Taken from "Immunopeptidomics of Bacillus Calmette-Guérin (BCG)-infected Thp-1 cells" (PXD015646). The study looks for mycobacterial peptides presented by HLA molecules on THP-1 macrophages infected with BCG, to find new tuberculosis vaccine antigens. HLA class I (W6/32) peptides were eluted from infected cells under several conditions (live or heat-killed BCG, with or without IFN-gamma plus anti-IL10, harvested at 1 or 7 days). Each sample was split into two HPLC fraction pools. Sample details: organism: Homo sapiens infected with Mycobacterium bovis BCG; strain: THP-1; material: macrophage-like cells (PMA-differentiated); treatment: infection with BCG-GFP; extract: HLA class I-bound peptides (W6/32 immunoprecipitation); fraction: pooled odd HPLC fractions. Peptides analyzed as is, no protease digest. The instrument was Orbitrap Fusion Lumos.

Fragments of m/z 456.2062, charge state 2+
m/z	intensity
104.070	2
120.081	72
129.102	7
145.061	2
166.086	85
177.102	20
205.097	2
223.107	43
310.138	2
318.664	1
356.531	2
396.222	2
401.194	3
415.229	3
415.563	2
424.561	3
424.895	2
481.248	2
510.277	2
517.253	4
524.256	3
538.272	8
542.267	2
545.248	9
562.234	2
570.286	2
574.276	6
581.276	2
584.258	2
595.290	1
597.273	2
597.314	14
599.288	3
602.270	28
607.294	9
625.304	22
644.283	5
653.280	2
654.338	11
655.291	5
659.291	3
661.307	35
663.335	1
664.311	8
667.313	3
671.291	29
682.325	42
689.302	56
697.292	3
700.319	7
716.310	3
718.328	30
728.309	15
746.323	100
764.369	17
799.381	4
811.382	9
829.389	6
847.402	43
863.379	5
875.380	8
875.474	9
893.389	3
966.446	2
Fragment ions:
y1 +F: 166.086
y2 +G: 223.107
y3 +S: 310.138
y7: 667.313
y8 +P: 764.369
b3 +M[+15.9949]PR: 401.194
b5 +GS: 545.248
b6 +G: 602.270
b7 +S: 689.302
b8 +G: 746.323
y2-18: 205.097
b5-64: 481.248
b6-64: 538.272
b6-18: 584.258
b7-64: 625.304
b7-18: 671.291
b8-64: 682.325
b8-18: 728.309
a5: 517.253
a6: 574.276
a7: 661.307
a8: 718.328
int(GS): 145.061
int(PRGSGS): 542.267
imm(F): 120.081
Rank 1: M[+15.9949]PRGSGSGF (very strong, 99%)
Mass error: +1.3 ppm
Intensity explained: 74%
Bonds covered: 7 of 8
From protein: SAFB-like transcription modulator (SLTM, Q9NWH9)
Observed mass: 910.398 Da